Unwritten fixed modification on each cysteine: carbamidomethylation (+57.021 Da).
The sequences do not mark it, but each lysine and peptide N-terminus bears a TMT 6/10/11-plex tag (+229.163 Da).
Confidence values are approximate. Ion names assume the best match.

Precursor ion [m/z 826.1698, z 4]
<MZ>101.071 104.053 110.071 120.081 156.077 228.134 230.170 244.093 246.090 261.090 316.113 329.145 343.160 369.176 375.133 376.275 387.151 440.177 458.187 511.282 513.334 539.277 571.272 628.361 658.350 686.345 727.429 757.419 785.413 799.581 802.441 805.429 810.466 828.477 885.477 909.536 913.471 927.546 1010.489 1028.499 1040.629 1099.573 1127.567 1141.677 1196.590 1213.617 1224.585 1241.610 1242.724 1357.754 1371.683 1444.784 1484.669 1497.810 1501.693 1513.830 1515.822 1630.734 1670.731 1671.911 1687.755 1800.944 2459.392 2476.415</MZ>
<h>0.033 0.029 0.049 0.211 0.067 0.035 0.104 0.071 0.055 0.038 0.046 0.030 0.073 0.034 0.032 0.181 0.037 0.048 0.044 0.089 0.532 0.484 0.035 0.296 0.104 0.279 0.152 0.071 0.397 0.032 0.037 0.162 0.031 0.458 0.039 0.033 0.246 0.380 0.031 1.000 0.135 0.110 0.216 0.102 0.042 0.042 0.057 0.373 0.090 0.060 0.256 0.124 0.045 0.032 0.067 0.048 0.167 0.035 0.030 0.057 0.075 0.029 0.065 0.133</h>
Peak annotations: 101.071 immonium Q, 104.053 immonium M, 110.071 immonium H, 120.081 immonium F, 228.134 int(VQ), 230.170 whole tag, 244.093 int(QD), 246.090 int(NM), 261.090 int(ME), 316.113 int(EEG), 329.145 int(DVN), 343.160 int(VQD), 375.133 int(NME), 376.275 y(1), 511.282 a(3), 513.334 y(2), 539.277 b(3), 628.361 y(3), 658.350 a(4), 686.345 b(4), 727.429 y(4), 757.419 a(5), 785.413 b(5), 810.466 y(5)-H2O, 828.477 y(5), 885.477 a(6), 909.536 y(6)-H2O, 913.471 b(6), 927.546 y(6), 1010.489 b(7)-H2O, 1028.499 b(7), 1040.629 y(7), 1099.573 a(8), 1127.567 b(8), 1141.677 y(8), 1213.617 a(9), 1224.585 b(9)-NH3, 1241.610 b(9), 1242.724 y(9), 1357.754 y(10), 1444.784 y(11), 1484.669 b(11)-NH3, 1497.810 y(12)-H2O, 1501.693 b(11), 1515.822 y(12), 1630.734 b(12), 1670.731 b(13)-NH3, 1671.911 y(14), 1687.755 b(13), 1800.944 y(15)
Match: DGHFVQDVNMEEGVASDTTIVTVDHK
Confidence: probable, 90%
Other contenders: none
Modified residues: only the fixed ones | Monoisotopic mass: 3300.6338 Da | Precursor mass error: +4.9 ppm | Observed mass: 3300.650 Da | Residues whose order the peaks leave open: D1-H3, M10-E11

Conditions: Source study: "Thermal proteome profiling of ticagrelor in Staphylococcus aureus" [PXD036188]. Derived from Staphylococcus aureus. The sample: tmt mix: ticagrelor doses and temperatures (2D thermal proteome profiling). Enzyme: trypsin. What were the spectra measured on? Q Exactive.